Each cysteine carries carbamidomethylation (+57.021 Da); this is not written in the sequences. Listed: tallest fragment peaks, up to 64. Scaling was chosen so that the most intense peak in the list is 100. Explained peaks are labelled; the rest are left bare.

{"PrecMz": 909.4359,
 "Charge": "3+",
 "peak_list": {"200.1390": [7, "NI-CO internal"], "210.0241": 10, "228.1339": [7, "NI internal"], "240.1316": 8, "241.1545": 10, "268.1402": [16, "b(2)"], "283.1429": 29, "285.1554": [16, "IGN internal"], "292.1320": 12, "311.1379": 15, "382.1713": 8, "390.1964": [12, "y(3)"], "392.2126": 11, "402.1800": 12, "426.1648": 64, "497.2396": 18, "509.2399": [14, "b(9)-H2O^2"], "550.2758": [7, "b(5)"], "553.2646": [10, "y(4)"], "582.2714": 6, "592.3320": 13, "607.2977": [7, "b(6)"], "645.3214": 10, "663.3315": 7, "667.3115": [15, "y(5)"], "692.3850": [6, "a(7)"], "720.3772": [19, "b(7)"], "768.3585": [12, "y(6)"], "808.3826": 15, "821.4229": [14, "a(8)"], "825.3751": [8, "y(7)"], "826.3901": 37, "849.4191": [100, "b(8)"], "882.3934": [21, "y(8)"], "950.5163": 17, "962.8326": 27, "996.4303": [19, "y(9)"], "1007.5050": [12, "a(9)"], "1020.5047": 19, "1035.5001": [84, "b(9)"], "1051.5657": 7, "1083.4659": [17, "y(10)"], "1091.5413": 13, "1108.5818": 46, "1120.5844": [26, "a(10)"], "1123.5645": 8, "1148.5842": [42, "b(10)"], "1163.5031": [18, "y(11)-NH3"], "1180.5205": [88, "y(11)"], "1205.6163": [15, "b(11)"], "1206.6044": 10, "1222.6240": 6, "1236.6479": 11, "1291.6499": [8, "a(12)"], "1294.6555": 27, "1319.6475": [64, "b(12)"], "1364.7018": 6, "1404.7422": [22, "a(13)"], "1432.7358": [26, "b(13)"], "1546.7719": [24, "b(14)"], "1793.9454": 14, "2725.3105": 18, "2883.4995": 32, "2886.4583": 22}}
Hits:
#1 [Gln->pyro-Glu]-QRPGQGLEWIGNINPSNGGTNYNEK, probability 0.99
Mods: cyclisation to pyroglutamate on the N-terminus
Formula: C117H176N36O40
Precursor error: +0.5 ppm
Matched intensity: 57%
Bond coverage: 19 of 24
Measured neutral mass: 2725.286 Da
Residues whose order the peaks leave open: Q1-R2, P3-Q5, N23-K25

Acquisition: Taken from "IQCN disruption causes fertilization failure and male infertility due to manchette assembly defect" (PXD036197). The analysed material came from Mus musculus. Sample conditions: strain: C57BL/6J; material: testis; time: 8 weeks of age; extract: calmodulin immunoprecipitation eluate. Proteolysis was carried out with trypsin. Data acquired on Q Exactive HF. Fragments with a clear isotope pattern were recalculated as singly charged ions.